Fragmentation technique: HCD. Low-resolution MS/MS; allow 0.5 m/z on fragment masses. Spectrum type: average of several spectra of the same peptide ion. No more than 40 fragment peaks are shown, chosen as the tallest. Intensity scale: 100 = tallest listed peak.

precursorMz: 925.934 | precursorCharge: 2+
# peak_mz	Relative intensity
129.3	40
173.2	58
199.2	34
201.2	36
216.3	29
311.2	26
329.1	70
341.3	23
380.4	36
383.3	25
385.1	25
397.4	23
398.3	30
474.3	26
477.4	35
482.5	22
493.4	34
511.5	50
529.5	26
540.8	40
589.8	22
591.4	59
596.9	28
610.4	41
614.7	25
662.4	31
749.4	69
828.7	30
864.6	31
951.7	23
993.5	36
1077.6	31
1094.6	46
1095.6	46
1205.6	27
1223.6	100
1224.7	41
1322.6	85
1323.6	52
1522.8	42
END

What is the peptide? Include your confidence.
SLQSLVETEDSANQDSK
Match confidence: 0.99

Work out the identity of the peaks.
{"173.2": "a2", "201.2": "b2", "216.3": "y2-H2O", "311.2": "b3-H2O", "329.1": "b3", "398.3": "b4-H2O", "477.4": "y4", "529.5": "b5", "591.4": "y5", "610.4": "b6-H2O", "662.4": "y6", "749.4": "y7", "864.6": "y8", "993.5": "y9", "1094.6": "y10", "1205.6": "y11-H2O", "1223.6": "y11", "1224.7": "y11 M+1", "1322.6": "y12", "1323.6": "y12 M+1", "1522.8": "y14"}